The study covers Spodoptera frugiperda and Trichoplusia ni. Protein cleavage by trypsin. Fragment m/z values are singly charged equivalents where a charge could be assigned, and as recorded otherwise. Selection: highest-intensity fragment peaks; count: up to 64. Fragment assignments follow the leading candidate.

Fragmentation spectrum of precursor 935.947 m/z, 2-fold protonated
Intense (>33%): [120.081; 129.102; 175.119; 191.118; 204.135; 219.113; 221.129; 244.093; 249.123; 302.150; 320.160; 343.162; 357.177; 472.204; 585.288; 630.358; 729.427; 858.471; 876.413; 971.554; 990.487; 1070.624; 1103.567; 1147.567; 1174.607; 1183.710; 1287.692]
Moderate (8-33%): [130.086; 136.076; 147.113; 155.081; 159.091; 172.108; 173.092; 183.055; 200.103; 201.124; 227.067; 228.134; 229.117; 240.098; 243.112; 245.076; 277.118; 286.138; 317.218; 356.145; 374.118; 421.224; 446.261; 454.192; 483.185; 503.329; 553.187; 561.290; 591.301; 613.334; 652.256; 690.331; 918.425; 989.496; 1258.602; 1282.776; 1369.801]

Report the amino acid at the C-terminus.
K = lysine.

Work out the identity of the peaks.
* 120.081 = imm(F)
* 129.102 = y1-H2O
* 130.086 = y1-NH3
* 147.113 = y1
* 159.091 = imm(W)
* 191.118 = a2
* 204.135 = y2
* 219.113 = b2
* 302.150 = b3-H2O
* 317.218 = y3
* 320.160 = b3
* 374.118 = internal EDE
* 446.261 = y4
* 561.290 = y5
* 690.331 = y6
* 876.413 = y7
* 989.496 = y8
* 1147.567 = y10
* 1258.602 = y11-NH3

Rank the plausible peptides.
FATFEQGTIWEDELGK - near certain